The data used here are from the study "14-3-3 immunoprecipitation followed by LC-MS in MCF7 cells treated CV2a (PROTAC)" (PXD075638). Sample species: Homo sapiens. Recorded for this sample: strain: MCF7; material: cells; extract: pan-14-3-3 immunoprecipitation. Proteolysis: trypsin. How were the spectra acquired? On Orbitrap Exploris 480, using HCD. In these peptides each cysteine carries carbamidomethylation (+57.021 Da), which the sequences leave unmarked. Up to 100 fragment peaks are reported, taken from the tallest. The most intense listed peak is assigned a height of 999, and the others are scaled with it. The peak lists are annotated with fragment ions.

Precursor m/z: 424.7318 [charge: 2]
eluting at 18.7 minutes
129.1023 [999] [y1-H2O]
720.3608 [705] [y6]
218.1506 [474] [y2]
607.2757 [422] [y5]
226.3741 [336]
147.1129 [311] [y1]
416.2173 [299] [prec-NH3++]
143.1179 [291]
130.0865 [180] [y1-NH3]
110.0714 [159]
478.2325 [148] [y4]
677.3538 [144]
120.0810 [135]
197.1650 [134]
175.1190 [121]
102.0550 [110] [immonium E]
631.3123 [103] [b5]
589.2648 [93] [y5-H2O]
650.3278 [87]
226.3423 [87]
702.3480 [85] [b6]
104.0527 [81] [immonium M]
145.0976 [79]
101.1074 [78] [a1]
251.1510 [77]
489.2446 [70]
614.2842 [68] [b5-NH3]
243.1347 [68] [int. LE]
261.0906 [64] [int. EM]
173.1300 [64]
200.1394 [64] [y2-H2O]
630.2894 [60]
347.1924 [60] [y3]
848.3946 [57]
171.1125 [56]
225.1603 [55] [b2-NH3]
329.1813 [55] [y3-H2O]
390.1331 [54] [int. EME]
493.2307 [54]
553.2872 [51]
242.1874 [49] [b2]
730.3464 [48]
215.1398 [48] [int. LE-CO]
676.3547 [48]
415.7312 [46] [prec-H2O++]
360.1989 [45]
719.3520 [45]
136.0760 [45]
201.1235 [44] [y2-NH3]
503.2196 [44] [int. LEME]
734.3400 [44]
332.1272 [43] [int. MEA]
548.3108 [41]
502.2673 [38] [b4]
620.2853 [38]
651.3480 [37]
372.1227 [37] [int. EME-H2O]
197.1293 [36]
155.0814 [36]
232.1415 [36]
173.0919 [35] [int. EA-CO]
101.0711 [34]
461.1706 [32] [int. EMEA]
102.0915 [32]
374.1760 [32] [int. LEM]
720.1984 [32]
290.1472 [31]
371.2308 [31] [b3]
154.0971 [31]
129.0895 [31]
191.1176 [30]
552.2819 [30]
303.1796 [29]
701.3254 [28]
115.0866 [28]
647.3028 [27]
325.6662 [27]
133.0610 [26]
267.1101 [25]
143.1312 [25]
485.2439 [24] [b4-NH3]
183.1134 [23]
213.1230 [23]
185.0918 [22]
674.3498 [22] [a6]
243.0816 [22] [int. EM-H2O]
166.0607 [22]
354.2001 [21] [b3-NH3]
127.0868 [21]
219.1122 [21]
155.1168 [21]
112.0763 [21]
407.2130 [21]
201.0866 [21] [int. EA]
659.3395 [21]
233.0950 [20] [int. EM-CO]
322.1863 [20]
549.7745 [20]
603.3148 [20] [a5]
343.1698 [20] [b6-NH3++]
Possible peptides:
1. KLEMEAK (0.99)
Bond coverage: 6 of 6; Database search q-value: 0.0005; Precursor neutral mass: 847.449 Da